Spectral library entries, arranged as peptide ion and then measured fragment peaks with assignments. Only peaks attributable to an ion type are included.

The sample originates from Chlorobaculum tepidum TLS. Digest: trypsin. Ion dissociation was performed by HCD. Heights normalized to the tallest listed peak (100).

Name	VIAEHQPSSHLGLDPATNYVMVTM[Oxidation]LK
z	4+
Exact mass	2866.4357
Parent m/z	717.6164
(185.165;23) <a2>
(201.123;13) <int. VT>
(213.159;15) <b2>
(216.098;9) <int. TN>
(266.125;9) <int. HQ>
(332.164;8) <int. MVT>
(343.234;9) <y3-CH4SO>
(384.188;20) <int. PATN>
(444.280;14) <y4-CH4SO>
(479.201;8) <int. MVTM[Oxidation]>
(508.280;27) <y4>
(543.350;13) <y5-CH4SO>
(543.772;11) <b10²⁺>
(550.301;7) <b5>
(600.313;10) <b11²⁺>
(607.349;25) <y5>
(628.825;13) <b12²⁺>
(674.391;43) <y6-CH4SO>
(678.356;30) <b6>
(738.390;73) <y6>
(742.878;100) <b14²⁺>
(773.459;16) <y7-CH4SO>
(791.401;11) <b15²⁺>
(826.924;24) <b16²⁺>
(837.457;25) <y7>
(868.443;24) <b17-H2O²⁺>
(925.465;22) <b18-H2O²⁺>
(934.468;28) <b18²⁺>
(1000.524;12) <y8>
(1007.491;9) <b19-NH3²⁺>
(1484.755;19) <b14>
//
Conf.: near certain

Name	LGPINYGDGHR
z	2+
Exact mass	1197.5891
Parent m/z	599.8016
(240.170;7) <a3>
(268.166;18) <b3>
(325.188;9) <int. PIN>
(369.200;31) <y3>
(514.749;24) <y9²⁺>
(541.249;43) <y5>
(543.260;14) <y10²⁺>
(704.311;39) <y6>
(800.338;9) <y7-H2O>
(801.329;13) <y7-NH3>
(818.354;100) <y7>
(931.437;20) <y8>
(1028.493;8) <y9>
//
Conf.: near certain

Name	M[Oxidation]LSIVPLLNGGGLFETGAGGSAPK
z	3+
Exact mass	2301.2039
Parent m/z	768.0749
(197.128;42) <b2-CH4SO>
(228.134;38) <int. GGL>
(233.132;34) <a2>
(244.165;72) <y2>
(261.126;45) <b2>
(330.148;26) <b3-H2O>
(348.160;17) <b3>
(443.232;31) <b4-H2O>
(461.243;21) <b4>
(516.275;31) <y6>
(560.310;32) <b5>
(587.312;17) <y7>
(644.337;60) <y8>
(745.383;39) <y9>
(770.446;24) <b7>
(856.415;26) <y10-H2O>
(874.425;60) <y10>
(1021.493;100) <y11>
(1168.647;19) <b12>
//
Conf.: near certain

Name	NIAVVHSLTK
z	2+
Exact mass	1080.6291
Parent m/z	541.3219
(183.113;12) <int. SL-H2O>
(185.128;5) <int. IA>
(197.128;6) <int. LT-H2O>
(199.144;4) <int. VV>
(200.139;100) <a2>
(201.123;6) <int. SL>
(211.108;3) <b2-NH3>
(215.139;13) <int. LT>
(225.098;5) <int. HS>
(228.134;31) <b2>
(230.150;5) <y2-H2O>
(248.161;5) <y2>
(299.171;20) <b3>
(398.240;5) <b4>
(407.239;6) <int. AVVH>
(423.234;3) <int. VVHS>
(427.758;8) <y8²⁺>
(448.277;9) <y4>
(567.325;3) <y5-H2O>
(585.335;20) <y5>
(684.403;22) <y6>
(783.472;23) <y7>
(836.498;7) <y8-H2O>
(854.508;82) <y8>
//
Conf.: near certain